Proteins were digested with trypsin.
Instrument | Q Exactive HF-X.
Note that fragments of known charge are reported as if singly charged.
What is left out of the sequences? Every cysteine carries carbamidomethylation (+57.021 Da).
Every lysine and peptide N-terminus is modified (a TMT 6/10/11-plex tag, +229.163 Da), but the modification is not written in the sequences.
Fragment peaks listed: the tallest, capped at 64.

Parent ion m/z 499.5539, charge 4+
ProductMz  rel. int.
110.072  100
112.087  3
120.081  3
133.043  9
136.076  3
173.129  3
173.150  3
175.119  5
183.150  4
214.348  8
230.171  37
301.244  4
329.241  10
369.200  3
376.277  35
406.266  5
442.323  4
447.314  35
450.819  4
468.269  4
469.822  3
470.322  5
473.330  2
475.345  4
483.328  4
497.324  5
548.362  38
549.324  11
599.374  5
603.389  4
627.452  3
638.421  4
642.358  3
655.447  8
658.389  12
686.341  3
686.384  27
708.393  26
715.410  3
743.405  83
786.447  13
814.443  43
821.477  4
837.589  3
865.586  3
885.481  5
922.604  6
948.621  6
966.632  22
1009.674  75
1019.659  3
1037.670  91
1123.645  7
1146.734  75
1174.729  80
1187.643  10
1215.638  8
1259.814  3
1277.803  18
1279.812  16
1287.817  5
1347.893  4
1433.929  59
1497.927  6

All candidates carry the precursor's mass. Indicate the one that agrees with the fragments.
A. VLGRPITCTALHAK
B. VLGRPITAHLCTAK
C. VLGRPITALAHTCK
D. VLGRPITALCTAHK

Option B, VLGRPITAHLCTAK. In terms of matched b and y ions, the counts are 7 for A, 13 for B, 7 for C and 7 for D.

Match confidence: 0.99
Annotation: [(376.28, "y1 +K"), (447.31, "y2 +A"), (548.36, "y3 +T"), (708.39, "y4 +C"), (821.48, "y5 +L"), (329.24, "b1 +V"), (442.32, "b2 +L"), (655.45, "b4 +GR"), (865.59, "b6 +PI"), (966.63, "b7 +T"), (1037.67, "b8 +A"), (1174.73, "b9 +H"), (1287.82, "b10 +L"), (638.42, "b4-17"), (948.62, "b7-18"), (1019.66, "b8-18"), (301.24, "a1"), (627.45, "a4"), (837.59, "a6"), (1009.67, "a8"), (1146.73, "a9"), (1259.81, "a10"), (110.07, "imm H"), (112.09, "imm R-17"), (133.04, "imm C(cam)"), (230.17, "whole tag")]